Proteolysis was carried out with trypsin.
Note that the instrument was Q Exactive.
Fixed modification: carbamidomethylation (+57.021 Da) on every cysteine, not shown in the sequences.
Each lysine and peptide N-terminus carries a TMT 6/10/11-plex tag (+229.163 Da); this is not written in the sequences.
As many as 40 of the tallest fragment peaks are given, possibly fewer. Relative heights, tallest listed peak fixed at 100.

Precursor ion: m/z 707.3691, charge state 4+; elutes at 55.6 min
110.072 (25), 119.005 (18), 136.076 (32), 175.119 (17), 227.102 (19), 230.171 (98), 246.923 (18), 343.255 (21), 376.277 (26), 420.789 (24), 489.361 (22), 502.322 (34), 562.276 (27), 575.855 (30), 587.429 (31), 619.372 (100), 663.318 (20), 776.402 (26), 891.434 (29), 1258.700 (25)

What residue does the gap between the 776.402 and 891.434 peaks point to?
Observed 115.032, residue mass 115.027, matched to aspartate (D).

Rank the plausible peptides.
KPGVYFSPEETELDLTYHSR
Confidence: secure

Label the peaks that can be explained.
Imm-H (110.07), Imm-Y (136.08), y1 (175.12), internal-PE (227.10), intact tag (230.17), b4 2+ (420.79), b5 2+ (502.32), y4 (562.28), b6 2+ (575.86), b1 (587.43), b7 2+ (619.37), y5 (663.32), y6 (776.40), y7 (891.43)

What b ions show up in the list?
b1, b4, b5, b6 and b7.

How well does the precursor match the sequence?
Expected m/z 707.3733; deviation -6.0 ppm.

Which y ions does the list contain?
y1, y4, y5, y6 and y7.